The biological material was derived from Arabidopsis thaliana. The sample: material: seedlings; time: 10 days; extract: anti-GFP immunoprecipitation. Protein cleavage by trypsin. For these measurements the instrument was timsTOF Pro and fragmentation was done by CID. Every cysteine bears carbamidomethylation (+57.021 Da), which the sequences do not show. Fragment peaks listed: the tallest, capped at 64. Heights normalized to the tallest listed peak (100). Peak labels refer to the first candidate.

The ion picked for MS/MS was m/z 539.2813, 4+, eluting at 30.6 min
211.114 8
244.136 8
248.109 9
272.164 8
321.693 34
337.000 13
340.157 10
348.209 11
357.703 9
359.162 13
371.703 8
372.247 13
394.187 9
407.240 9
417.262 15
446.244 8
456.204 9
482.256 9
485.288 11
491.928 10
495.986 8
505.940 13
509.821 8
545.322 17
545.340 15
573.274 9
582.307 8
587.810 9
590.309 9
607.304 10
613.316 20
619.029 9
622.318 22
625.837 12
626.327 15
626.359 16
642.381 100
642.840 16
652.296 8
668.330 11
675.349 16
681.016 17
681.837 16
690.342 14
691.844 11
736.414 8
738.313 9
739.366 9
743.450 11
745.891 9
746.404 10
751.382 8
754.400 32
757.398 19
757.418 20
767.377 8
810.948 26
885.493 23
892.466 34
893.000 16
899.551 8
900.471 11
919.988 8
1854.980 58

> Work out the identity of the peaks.
y3+ +NKR (417.262), y4+ +Q (545.322), y5+ +P (642.381), y5++ (321.693), y6+ +D (757.398), y11++ (690.342), y12++ +K (754.400), y13++ +I (810.948), y14++ +Y (892.466), y15+ +A (1854.980), y16+++ +W (681.016), y11-NH3++ (681.837), y12-NH3++ (745.891), b10-H2O++ (626.327)

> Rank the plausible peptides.
IWAYIKEHDLQDPQNKR
Assignment confidence: confident
Other candidates: -

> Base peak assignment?
The peak at m/z 642.381 comes from y5+, that is, the last 5 residues (PQNKR), charge 1+.

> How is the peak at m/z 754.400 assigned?
Ion: y12++. m/z: 754.400. Corresponds to the last 12 residues (KEHDLQDPQNKR), charge 2+.

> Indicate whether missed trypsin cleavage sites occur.
The enzyme failed to cut after K6 and K16, giving a count of 2.

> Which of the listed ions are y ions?
y3, y4, y5, y6, y11, y12, y13, y14, y15 and y16.